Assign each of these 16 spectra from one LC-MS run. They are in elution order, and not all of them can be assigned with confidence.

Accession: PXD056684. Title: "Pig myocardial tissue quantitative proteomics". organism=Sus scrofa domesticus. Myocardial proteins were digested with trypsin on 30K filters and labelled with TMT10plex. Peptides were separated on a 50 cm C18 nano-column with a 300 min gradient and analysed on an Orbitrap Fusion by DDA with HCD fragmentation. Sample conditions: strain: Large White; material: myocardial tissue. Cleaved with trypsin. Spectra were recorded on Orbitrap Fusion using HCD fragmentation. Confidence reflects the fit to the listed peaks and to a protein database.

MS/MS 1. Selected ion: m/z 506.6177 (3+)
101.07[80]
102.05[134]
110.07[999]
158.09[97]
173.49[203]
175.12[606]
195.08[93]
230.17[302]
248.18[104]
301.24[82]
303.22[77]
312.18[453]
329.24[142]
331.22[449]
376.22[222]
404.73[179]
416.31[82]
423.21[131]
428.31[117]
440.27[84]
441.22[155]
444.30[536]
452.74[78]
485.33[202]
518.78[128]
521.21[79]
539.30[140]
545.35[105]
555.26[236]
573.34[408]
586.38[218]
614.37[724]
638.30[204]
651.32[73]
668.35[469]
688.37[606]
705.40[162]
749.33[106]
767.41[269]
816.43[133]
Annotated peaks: immonium H 110.07, b4 614.37, y1 175.12, y5 668.35, cleaved tag 230.17, y6 767.41, b5²⁺ 376.22, a4 586.38, b3 485.33, b1 329.24, y4 539.30, immonium E 102.05, y3-NH3 423.21, b2 428.31, y1-NH3 158.09, a1 301.24, y7²⁺ 452.74, y5-NH3 651.32
Interpretation: [TMT6plex]-VVGEHVEVH[Carbamidomethyl]AR, probability 75% or something else, probability 25%

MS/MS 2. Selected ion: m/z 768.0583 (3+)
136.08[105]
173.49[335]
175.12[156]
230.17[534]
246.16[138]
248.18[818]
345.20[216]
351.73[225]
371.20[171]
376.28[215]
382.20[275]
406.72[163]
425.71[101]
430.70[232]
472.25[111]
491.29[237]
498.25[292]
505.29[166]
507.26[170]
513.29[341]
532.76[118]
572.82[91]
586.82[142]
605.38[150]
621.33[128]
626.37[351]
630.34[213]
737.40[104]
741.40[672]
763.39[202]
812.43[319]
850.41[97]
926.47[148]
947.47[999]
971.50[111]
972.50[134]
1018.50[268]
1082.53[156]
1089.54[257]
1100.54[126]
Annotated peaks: y8 947.47, b5 741.40, cleaved tag 230.17, b4 626.37, b3 513.29, b6 812.43, y6²⁺ 382.20, y9 1018.50, y10 1089.54, b1 345.20, y6 763.39, y1 175.12, b9-H2O 1082.53, b7 926.47, y2 246.16, b9 1100.54, y4 472.25, y7²⁺ 425.71, y7 850.41
Interpretation: [TMT6plex]-DPALDANSSLAAPSPH[Carbamidomethyl]PEAR, probability 75% or something else, probability 25%

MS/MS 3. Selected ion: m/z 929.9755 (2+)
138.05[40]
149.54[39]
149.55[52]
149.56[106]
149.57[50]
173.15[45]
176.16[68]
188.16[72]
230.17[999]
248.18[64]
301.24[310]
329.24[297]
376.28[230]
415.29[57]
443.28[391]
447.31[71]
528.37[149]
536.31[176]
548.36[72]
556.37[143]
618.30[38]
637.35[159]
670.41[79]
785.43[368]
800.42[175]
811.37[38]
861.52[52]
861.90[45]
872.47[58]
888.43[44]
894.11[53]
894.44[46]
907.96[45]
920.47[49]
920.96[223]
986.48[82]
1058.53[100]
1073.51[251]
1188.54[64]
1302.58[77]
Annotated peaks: cleaved tag 230.17, b2 443.28, b5 785.43, a1 301.24, b1 329.24, y7 1073.51, y1 376.28, precursor-NH3²⁺ 920.96, y2 536.31, y4 800.42, y3 637.35, a3 528.37, b3 556.37, b8 1058.53, y6 986.48, b4 670.41, y9 1302.58, y8 1188.54, b6 872.47, a2 415.29, precursor-H2O²⁺ 920.47
Interpretation: [TMT6plex]-VNINDSGEYTC[Carbamidomethyl]K[TMT6plex] at M+1, probability 99%
Chemical formula: C73[13C]8H130N18[15N]2O27S | Order not fixed by the main ion series: G7-E8

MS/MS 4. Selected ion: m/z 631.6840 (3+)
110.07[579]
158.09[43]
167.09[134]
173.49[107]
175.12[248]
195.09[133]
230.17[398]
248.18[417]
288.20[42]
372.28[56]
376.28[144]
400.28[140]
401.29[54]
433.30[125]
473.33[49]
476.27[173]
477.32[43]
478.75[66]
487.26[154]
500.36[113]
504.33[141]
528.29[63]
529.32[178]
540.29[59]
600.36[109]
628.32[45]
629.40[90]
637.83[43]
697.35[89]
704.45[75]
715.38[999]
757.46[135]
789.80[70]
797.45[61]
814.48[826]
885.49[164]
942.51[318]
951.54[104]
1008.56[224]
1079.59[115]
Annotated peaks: y7 814.48, immonium H 110.07, cleaved tag 230.17, b7 942.51, y1 175.12, y9 1008.56, b3 529.32, y8²⁺ 476.27, b6 885.49, y6 757.46, internal GH-CO 167.09, internal GH 195.09, y10 1079.59, y4 500.36, y8 951.54, y5 629.40, b11²⁺ 697.35, y7-NH3 797.45, b8²⁺ 540.29, y3 401.29, y1-NH3 158.09, y2 288.20
Interpretation: [TMT6plex]-VEAD[Carbamidomethyl]IAGHGQEVLIR, probability 65% or [TMT6plex]-VE[Carbamidomethyl]ADIAGHGQEVLIR, probability 5% or something else, probability 30%

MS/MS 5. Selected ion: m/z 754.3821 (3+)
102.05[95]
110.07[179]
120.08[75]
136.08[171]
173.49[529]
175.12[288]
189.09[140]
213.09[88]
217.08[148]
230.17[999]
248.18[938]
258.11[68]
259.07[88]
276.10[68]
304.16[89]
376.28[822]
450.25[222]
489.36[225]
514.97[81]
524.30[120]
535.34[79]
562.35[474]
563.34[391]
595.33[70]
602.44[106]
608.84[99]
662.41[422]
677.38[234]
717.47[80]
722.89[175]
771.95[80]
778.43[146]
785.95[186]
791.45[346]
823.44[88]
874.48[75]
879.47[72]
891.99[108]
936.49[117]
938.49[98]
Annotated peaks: cleaved tag 230.17, y1 376.28, y2 562.35, b4 662.41, b3 563.34, b5 791.45, y3 677.38, b2 450.25, immonium Y 136.08, internal TD 217.08, y4 778.43, internal TD-CO 189.09, y6 936.49, b6 938.49, immonium E 102.05, a3 535.34, b6-CH4SO 874.48, y5 879.47, internal QE 258.11, internal M[Oxidation]Q 276.10
Interpretation: [TMT6plex]-GYIVEM[Oxidation]QEEGTTDWK[TMT6plex] at M+1, probability 99%
Chemical formula: C94[13C]8H156N20[15N]2O33S | Order not fixed by the main ion series: G1-Y2, Q7-E9

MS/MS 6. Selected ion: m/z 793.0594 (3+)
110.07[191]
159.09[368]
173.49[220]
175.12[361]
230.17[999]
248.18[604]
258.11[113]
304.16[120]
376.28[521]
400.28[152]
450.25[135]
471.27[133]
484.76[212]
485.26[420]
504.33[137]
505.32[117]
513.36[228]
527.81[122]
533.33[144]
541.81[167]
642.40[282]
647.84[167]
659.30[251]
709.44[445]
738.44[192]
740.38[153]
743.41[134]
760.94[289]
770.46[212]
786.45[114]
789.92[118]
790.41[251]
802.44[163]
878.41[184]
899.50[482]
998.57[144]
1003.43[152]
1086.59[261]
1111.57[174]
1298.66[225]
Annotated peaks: cleaved tag 230.17, b6 899.50, y1 175.12, b4 642.40, y5 659.30, b3 513.36, b5 770.46, b2 400.28, y8 1003.43, b7 998.57, y2 304.16
Interpretation: [TMT6plex]-AVLEQEVMATASQEPEEER at M+2, probability 99%
Chemical formula: C96[13C]4H164N25[15N]O38S | Order not fixed by the main ion series: A1-V2, M8-A11, S12-E14, P15-E17

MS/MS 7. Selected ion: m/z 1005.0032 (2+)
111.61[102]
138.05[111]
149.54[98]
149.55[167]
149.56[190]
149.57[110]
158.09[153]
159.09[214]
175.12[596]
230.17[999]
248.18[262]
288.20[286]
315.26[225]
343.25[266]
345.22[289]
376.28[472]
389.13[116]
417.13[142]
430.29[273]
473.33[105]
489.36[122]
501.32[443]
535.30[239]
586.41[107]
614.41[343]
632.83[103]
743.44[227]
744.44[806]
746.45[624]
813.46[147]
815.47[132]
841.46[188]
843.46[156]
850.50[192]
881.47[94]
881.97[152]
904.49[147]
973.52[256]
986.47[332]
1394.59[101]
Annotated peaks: cleaved tag 230.17, y1 175.12, b3 501.32, b4 614.41, b2 430.29, b1 343.25, y4 535.30, a1 315.26, y1-NH3 158.09, a4 586.41, a3 473.33, y12 1394.59
Interpretation: [TMT6plex]-LSALPC[Carbamidomethyl]GATEEDFVNR at M+1, probability 85% or something else, probability 15%
Chemical formula: C83[13C]4H139N22[15N]O29S | Order not fixed by the main ion series: P5-D12, F13-N15

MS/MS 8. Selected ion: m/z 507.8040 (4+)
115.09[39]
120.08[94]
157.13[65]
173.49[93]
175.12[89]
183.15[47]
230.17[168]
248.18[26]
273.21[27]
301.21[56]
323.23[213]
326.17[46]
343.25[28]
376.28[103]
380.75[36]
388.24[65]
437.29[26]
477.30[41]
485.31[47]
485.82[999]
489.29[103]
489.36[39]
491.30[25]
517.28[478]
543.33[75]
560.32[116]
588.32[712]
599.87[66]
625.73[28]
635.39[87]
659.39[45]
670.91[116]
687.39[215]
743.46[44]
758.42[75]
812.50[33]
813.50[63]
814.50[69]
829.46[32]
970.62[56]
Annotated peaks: y6²⁺ 485.82, b4 588.32, b3 517.28, b5 687.39, y3²⁺ 323.23, cleaved tag 230.17, y10²⁺ 670.91, a4 560.32, a3 489.29, y1 175.12, y9²⁺ 635.39, b6 758.42, y7²⁺ 543.33, y8²⁺ 599.87, b2 388.24, y6 970.62, b1 301.21, internal LDP 326.17, a5 659.39, y4-NH3 743.46, y6-NH3²⁺ 477.30, y4²⁺ 380.75, b7 829.46, a1 273.21, y5²⁺ 437.29
Interpretation: [TMT6plex]-ASEAVAALDPLDLK[TMT6plex]R at M+1, probability 99%
Chemical formula: C84[13C]8H157N21[15N]2O27 | Order not fixed by the main ion series: L13-K14

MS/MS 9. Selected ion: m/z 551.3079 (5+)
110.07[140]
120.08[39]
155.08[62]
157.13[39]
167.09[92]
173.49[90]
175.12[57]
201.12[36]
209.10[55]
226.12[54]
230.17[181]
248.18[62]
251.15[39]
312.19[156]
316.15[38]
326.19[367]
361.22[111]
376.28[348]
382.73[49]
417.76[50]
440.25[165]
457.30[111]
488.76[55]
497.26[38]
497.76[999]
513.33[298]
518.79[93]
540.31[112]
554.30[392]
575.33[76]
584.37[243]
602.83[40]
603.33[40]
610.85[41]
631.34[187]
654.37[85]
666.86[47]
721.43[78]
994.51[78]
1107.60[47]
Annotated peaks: b7²⁺ 497.76, b8²⁺ 554.30, b4²⁺ 326.19, y1 376.28, y2 513.33, y3 584.37, b10²⁺ 631.34, cleaved tag 230.17, b6²⁺ 440.25, immonium H 110.07, b3 457.30, y4²⁺ 361.22, y7²⁺ 518.79, y10²⁺ 654.37, b7 994.51, y4 721.43, y8²⁺ 575.33, internal PG 155.08, b7-H2O²⁺ 488.76, internal HA 209.10, internal PGA 226.12, y5²⁺ 417.76, b5²⁺ 382.73, b11²⁺ 666.86, b8 1107.60, y9²⁺ 610.85, b9²⁺+i 603.33, b9²⁺ 602.83, internal LH 251.15, internal LSD 316.15, internal LS 201.12
Interpretation: [TMT6plex]-AVGH[Carbamidomethyl]LDDLPGALSALSDLHAHK[TMT6plex], probability 70% or something else, probability 30%

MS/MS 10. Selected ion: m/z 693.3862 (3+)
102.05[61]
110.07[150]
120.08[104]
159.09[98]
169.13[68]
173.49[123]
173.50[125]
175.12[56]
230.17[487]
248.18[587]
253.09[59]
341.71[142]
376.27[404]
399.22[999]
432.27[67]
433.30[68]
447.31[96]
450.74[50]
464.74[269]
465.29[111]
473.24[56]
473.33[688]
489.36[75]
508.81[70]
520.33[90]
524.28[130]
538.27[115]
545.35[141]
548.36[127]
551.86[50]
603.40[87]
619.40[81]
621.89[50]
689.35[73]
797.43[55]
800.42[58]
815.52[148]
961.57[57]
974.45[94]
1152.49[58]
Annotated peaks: b5²⁺ 399.22, y2 473.33, cleaved tag 230.17, y1 376.27, b6²⁺ 464.74, immonium H 110.07, b4²⁺ 341.71, b3 545.35, b7²⁺ 538.27, immonium F 120.08, b2 432.27, internal HD 253.09, b5 797.43
Interpretation: [TMT6plex]-TTIHDMFLSTLDPK[TMT6plex] at M+1, probability 99%
Chemical formula: C88[13C]8H155N19[15N]2O27S | Species: Sus scrofa | Order not fixed by the main ion series: T1-T2, L8-D12

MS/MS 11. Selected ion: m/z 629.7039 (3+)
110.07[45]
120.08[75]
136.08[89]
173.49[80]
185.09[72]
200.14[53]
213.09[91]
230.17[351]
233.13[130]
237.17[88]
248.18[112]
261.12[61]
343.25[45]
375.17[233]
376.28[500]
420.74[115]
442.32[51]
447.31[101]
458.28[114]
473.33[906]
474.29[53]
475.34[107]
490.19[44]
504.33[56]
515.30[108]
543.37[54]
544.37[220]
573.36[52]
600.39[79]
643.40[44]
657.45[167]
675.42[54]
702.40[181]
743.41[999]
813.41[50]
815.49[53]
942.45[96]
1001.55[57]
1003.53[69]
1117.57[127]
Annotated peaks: b4 743.41, y2 473.33, y1 376.28, cleaved tag 230.17, internal PYN 375.17, y3 544.37, y4 657.45, internal PY-CO 233.13, b7 1117.57, b5²⁺ 420.74, b1 458.28, b2 515.30, internal DP 213.09, immonium Y 136.08, y2²⁺ 237.17, a3 600.39, internal DP-CO 185.09, b6 1003.53, internal PY 261.12, internal DPYN 490.19
Interpretation: [TMT6plex]-K[Succinyl]GLDPYNILAPK[TMT6plex], probability 90%
Chemical formula: C82[13C]8H145N17[15N]2O24 | Species: Sus scrofa | Order not fixed by the main ion series: L3-D4

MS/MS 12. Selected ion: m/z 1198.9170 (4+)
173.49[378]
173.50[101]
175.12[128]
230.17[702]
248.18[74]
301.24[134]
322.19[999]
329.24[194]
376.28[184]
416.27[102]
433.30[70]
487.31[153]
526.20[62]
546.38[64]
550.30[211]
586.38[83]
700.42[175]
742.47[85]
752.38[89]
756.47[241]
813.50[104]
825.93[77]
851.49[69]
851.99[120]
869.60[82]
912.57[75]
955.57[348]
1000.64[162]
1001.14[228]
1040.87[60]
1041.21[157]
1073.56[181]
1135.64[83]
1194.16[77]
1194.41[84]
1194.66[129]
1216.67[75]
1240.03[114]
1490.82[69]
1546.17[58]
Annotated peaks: y2 322.19, cleaved tag 230.17, b11²⁺ 756.47, y4 550.30, b1 329.24, y9 1073.56, b5 700.42, b3 487.31, a1 301.24, precursor-NH3⁴⁺+2i 1194.66, y1 175.12, b26³⁺ 1240.03, b6 813.50, b2 416.27, precursor-NH3⁴⁺+i 1194.41, b23³⁺ 1135.64, b4 586.38, precursor-NH3⁴⁺ 1194.16, b7 912.57
Interpretation: [TMT6plex]-VSAVNIVGQGK[TMT6plex]PSFC[Carbamidomethyl]TK[TMT6plex]PITC[Carbamidomethyl]K[TMT6plex]DELAPPTLDLDFR at M+2, probability 90%
Chemical formula: C203[13C]16H357N49[15N]4O61S2 | Order not fixed by the main ion series: G8-K11, P12-D23, E24-A26, P27-D31, L32-D33

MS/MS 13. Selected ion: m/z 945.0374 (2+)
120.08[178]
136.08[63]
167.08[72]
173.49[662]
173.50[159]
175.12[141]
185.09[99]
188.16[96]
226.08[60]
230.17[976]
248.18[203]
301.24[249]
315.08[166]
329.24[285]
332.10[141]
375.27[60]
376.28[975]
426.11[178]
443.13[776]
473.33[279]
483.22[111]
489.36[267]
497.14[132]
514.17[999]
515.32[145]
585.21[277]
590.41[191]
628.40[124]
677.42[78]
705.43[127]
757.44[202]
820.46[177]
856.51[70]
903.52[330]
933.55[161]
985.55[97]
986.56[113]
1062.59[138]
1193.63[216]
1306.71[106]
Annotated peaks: cleaved tag 230.17, y1 376.28, y6 903.52, b1 329.24, y2 489.36, a1 301.24, b4 757.44, b2 515.32, b3 628.40, b6+i 986.56, b6 985.55, y4 677.42, b5 856.51
Interpretation: [TMT6plex]-VWLEVEPEGMLK[TMT6plex] at M+1, probability 99%
Chemical formula: C82[13C]8H144N16[15N]2O23S | Order not fixed by the main ion series: P7-E8, G9-M10

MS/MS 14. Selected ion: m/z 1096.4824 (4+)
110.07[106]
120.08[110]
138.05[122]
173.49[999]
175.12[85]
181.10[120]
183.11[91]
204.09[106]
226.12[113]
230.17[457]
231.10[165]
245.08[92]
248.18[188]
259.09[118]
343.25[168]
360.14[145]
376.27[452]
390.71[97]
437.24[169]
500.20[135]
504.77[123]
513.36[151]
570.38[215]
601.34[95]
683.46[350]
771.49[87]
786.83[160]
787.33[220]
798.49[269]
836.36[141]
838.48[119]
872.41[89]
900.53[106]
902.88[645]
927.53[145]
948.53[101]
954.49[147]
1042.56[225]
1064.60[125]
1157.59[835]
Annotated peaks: b9 1157.59, y16²⁺ 902.88, cleaved tag 230.17, b5 683.46, b6 798.49, b8 1042.56, b4 570.38, internal PPLE 437.24, b1 343.25, b3 513.36, b7 927.53, internal TEE 360.14, internal PTADD 500.20
Interpretation: [TMT6plex]-LGLGIDEDDPTADDSSAAVTEEM[Oxidation]PPLEGDDDTSRMEEVD at M+1, probability 55% or something else, probability 45%

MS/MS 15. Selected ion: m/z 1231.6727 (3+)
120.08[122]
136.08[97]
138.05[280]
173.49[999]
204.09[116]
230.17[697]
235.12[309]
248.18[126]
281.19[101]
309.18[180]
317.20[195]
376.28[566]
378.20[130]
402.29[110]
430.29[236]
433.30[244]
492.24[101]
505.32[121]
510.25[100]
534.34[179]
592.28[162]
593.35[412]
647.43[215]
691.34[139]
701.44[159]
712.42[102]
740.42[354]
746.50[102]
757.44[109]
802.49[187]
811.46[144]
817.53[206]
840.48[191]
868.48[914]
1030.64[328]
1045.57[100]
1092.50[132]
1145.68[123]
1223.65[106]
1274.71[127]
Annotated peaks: b5 868.48, cleaved tag 230.17, y1 376.28, b3 593.35, b4 740.42, y9 1030.64, internal PH 235.12, y2 433.30, b2 430.29, y4 647.43, y6 817.53, b1 317.20, a5 840.48, y3 534.34, internal PPSFY 592.28, internal PPSFYV 691.34, immonium F 120.08, a2 402.29, a4 712.42, y5 746.50, immonium Y 136.08
Interpretation: [TMT6plex]-SIYFQPPSFYVSAQDLPHIENGGVAVLTGK[TMT6plex], probability 90%
Chemical formula: C166[13C]8H264N38[15N]2O48 | Species: Sus scrofa | Order not fixed by the main ion series: P6-N21, G22-V24

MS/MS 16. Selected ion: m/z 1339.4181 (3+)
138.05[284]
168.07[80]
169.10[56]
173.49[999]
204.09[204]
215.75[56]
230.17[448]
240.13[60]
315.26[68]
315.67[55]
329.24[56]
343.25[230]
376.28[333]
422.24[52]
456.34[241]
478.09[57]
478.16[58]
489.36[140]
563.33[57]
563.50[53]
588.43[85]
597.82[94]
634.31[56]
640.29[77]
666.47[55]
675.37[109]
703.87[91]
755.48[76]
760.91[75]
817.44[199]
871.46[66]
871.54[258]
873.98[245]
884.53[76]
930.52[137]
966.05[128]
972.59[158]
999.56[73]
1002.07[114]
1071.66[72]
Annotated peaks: cleaved tag 230.17, y1 376.28, y6 871.54, b15²⁺ 873.98, b2 456.34, b1 343.25, b14²⁺ 817.44, y7 972.59, y2 489.36, b16²⁺ 930.52, b17²⁺ 966.05, b11²⁺ 675.37, b12²⁺ 703.87, y3 588.43, b6 884.53, b5 755.48, b7 999.56, y8 1071.66, a1 315.26, internal PAA 240.13, internal PA 169.10
Interpretation: [TMT6plex]-LLLADEN[Deamidated]GHVGGLNLLAAGAM[Oxidation]AGVPAASLVTPADVIK[TMT6plex] at M+2, probability 90%
Chemical formula: C173[13C]8H303N43[15N]2O54S | Species: Sus scrofa | Order not fixed by the main ion series: L3-D5, G8-G11, L13-N14, A18-L29, P32-D34